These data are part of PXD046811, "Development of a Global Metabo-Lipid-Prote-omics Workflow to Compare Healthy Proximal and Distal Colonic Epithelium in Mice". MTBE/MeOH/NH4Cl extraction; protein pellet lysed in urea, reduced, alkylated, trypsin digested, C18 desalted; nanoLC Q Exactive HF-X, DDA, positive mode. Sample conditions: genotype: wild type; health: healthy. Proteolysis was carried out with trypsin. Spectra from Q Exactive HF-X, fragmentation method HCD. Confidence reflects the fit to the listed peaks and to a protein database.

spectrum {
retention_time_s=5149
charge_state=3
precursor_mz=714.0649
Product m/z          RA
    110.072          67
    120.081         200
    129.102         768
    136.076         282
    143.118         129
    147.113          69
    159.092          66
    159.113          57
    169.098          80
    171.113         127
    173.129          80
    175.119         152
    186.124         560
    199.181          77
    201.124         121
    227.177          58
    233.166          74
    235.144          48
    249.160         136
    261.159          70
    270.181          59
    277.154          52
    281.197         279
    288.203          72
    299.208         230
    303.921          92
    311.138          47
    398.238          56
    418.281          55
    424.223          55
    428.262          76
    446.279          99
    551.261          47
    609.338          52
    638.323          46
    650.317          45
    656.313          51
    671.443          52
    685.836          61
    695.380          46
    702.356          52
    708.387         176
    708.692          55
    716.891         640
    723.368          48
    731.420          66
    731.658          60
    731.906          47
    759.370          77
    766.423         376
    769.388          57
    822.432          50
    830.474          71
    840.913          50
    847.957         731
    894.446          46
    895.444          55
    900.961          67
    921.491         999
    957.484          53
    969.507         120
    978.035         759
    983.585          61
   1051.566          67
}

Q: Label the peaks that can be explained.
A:
- 175.119: y1 +R
- 288.203: y2 +L
- 1051.566: y9
- 716.891: y12^2 +PQR
- 766.423: y13^2 +V
- 921.491: y15^2 +FY
- 978.035: y16^2 +L
- 186.124: b2 +GK
- 299.208: b3 +L
- 446.279: b4 +F
- 609.338: b5 +Y
- 847.957: b14^2
- 169.098: b2-NH3
- 281.197: b3-H2O
- 428.262: b4-H2O
- 418.281: a4
- 708.387: p-NH3^3
- 143.118: internal-LG-CO
- 171.113: internal-LG
- 233.166: internal-LF-CO
- 261.159: internal-LF
- 311.138: internal-FY
- 424.223: internal-LFY
- 120.081: F immonium
- 136.076: Y immonium

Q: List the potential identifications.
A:
- GKLFYVPQRPYMTLGTLR (99%)

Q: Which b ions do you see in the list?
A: b2, b3, b4, b5 and b14.